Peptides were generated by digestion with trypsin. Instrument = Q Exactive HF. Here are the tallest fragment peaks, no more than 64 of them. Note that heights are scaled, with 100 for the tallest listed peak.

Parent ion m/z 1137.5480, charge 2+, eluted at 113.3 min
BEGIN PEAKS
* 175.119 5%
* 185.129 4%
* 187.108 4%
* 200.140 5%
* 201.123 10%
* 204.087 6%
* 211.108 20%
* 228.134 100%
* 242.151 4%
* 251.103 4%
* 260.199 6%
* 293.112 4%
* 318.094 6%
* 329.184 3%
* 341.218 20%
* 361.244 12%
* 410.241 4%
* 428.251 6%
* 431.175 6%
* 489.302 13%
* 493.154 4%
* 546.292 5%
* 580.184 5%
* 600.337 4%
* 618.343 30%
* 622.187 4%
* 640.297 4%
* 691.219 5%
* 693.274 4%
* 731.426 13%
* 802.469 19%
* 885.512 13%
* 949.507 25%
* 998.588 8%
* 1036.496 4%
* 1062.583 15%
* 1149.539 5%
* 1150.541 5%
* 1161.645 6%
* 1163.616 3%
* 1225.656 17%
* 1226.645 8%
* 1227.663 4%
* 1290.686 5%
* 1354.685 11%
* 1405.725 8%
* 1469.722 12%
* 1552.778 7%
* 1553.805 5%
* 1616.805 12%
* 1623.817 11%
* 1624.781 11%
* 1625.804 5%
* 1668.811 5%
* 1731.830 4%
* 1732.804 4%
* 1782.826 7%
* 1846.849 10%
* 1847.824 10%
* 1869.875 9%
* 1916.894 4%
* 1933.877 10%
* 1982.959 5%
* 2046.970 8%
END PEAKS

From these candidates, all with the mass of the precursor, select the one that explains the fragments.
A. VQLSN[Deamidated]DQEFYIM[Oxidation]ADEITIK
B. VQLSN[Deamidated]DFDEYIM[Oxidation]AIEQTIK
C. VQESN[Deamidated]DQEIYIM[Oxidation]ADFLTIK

B
In terms of matched b and y ions, the counts are 10 for A, 19 for B and 4 for C.

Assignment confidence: strong
Explained peaks:
185.129  int. AI
200.140  a2
201.123  int. LS
211.108  b2-17
228.134  b2
242.151  int. QL
260.199  y2
293.112  int. EY
318.094  int. SN[Deamidated]D
329.184  int. QLS
341.218  b3
361.244  y3
410.241  b4-18
428.251  b4
431.175  int. LSN[Deamidated]D
489.302  y4
493.154  int. N[Deamidated]DFD
600.337  y5-18
618.343  y5
640.297  b6-18
731.426  y6
802.469  y7
949.507  y8
998.588  y9-64
1062.583  y9
1225.656  y10
1354.685  y11
1405.725  y12-64
1469.722  y12
1616.805  y13
1731.830  y14
1846.849  y15
1869.875  y16-64
1933.877  y16
1982.959  y17-64
2046.970  y17